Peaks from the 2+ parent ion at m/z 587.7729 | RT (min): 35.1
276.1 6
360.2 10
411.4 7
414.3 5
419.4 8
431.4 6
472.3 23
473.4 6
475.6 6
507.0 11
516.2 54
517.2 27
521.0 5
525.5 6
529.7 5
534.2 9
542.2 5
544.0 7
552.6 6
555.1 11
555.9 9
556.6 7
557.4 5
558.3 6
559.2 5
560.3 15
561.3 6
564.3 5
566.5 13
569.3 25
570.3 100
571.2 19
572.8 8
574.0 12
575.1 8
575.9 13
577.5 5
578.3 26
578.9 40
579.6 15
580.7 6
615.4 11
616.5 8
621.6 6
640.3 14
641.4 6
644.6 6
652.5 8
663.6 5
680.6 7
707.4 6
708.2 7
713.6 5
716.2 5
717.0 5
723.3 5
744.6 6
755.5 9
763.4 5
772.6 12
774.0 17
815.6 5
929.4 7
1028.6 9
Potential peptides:
  (-17.03)-QLENM(+15.99)EANVK 90%
Mass error: -2.0 ppm
Share of listed intensity explained: 16%
Backbone bonds with an ion: 6 of 9
Source protein: Cyclin-T1 (CCNT1, O60563)
Residues: 406-415
Measured neutral mass: 1173.531 Da
Fragment matches: [(360.2, "y3"), (414.3, "y4-NH3"), (431.4, "y4"), (560.3, "y5"), (561.3, "y5 M+1"), (578.9, "precursor-H2O^2"), (615.4, "b5"), (707.4, "y6"), (815.6, "b7"), (929.4, "b8"), (1028.6, "b9")]

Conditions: The sample was obtained from Homo sapiens. Digestion of the proteins employed trypsin. Note that the data were acquired on LTQ Orbitrap Velos with CID fragmentation. The fragment scans are low resolution (about ±0.5 m/z).